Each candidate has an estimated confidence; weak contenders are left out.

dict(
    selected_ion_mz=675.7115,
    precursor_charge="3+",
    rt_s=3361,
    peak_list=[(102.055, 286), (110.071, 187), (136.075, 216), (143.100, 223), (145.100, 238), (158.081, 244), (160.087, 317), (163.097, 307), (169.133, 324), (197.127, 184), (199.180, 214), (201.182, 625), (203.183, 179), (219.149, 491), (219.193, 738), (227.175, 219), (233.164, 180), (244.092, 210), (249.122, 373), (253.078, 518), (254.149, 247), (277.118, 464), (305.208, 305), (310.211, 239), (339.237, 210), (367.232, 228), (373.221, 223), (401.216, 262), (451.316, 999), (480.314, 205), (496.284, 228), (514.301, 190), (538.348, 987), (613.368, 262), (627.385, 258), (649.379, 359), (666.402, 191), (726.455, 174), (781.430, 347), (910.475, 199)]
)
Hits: {"VFGPVILIFEEDQSK[iTRAQ8plex]": 0.99}
Mods: an iTRAQ 8-plex tag on K15
Mass error: -0.5 ppm
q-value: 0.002
Source protein: Integrin alpha 8 (C7M84_014185, A0A3R7QHL0)
Protein positions: 305-319
Species: Penaeus vannamei
Stretches of unproven order: V1-P4, V5-I6, I8-E10
Assigned peaks:
102.055: Imm-E
219.149: a2+
254.149: internal GPV
310.211: internal PVI
367.232: internal GPVI
373.221: a4+
401.216: b4+
451.316: y1+
538.348: y2+
613.368: b6+
649.379: y3-NH3+
666.402: y3+
726.455: b7+
781.430: y4+
910.475: y5+

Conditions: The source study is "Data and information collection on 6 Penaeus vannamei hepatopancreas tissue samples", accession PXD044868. The material is from Penaeus vannamei. Recorded for this sample: material: hepatopancreas; treatment: white spot syndrome virus infection; time: 12 h post infection. Protein cleavage by trypsin. Note that the instrument was Q Exactive HF.